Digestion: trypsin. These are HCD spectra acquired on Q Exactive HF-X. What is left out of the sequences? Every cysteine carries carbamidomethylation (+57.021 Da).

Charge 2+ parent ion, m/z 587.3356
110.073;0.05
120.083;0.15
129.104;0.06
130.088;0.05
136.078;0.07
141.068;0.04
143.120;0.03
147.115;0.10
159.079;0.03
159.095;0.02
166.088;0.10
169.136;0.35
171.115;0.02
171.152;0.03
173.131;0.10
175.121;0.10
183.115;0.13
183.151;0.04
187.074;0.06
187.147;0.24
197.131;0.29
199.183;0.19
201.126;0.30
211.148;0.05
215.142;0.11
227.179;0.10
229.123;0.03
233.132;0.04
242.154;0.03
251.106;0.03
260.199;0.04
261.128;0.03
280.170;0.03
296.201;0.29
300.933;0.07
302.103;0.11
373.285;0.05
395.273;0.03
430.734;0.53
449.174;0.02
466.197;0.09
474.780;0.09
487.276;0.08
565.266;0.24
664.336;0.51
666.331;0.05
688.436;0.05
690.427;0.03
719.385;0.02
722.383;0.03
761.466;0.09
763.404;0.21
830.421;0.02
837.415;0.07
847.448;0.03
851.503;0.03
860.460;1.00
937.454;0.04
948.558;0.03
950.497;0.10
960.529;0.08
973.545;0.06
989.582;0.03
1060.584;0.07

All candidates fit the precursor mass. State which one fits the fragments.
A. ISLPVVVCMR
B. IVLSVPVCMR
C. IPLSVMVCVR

ISLPVVVCMR, candidate A. Ion matches (b and y): 11 for A, 4 for B and 5 for C.

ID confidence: very high, 99%
Interpreted peaks:
  860.46 y7
  430.73 y7^2+
  664.34 y5
  169.14 PV-CO internal
  201.13 b2
  197.13 PV internal
  296.20 b3-H2O
  565.27 y4
  763.40 y6
  183.12 b2-H2O
  175.12 y1
  173.13 a2
  466.20 y3
  487.28 y8^2+
  1060.58 y9
  973.55 y8
  211.15 LP internal
  183.15 LP-CO internal
  395.27 PVVV internal
  449.17 y3-NH3